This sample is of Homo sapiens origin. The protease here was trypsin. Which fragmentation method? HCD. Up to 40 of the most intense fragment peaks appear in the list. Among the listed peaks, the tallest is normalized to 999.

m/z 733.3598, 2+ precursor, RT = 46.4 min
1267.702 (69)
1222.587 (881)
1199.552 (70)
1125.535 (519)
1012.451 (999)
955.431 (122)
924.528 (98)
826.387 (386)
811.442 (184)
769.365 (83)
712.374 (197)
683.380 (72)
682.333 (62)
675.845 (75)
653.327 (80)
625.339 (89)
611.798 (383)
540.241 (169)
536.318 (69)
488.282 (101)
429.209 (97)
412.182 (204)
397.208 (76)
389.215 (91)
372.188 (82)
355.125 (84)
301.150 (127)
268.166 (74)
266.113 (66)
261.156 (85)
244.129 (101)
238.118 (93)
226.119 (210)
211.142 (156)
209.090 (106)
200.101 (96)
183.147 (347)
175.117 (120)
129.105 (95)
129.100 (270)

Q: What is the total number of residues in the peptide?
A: Length: 13 residues.

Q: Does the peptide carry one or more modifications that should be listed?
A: Yes, this peptide carries carbamidomethylation on C12.

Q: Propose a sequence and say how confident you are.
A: {"DKPLGEGSFSIC[+57.0215]R": "99%"}

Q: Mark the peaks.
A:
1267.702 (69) ?
1222.587 (881) y11
1199.552 (70) ?
1125.535 (519) y10
1012.451 (999) y9
955.431 (122) y8
924.528 (98) ?
826.387 (386) y7
811.442 (184) ?
769.365 (83) y6
712.374 (197) ?
683.380 (72) ?
682.333 (62) y5
675.845 (75) y12²⁺
653.327 (80) ?
625.339 (89) ?
611.798 (383) y11²⁺
540.241 (169) ?
536.318 (69) ?
488.282 (101) ?
429.209 (97) ?
412.182 (204) ?
397.208 (76) int. PLGE
389.215 (91) ?
372.188 (82) ?
355.125 (84) ?
301.150 (127) ?
268.166 (74) int. PLG
266.113 (66) ?
261.156 (85) ?
244.129 (101) b2
238.118 (93) ?
226.119 (210) b2-H2O
211.142 (156) int. PL
209.090 (106) ?
200.101 (96) ?
183.147 (347) int. PL-CO
175.117 (120) y1
129.105 (95) ?
129.100 (270) ?

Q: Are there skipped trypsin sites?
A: No missed sites.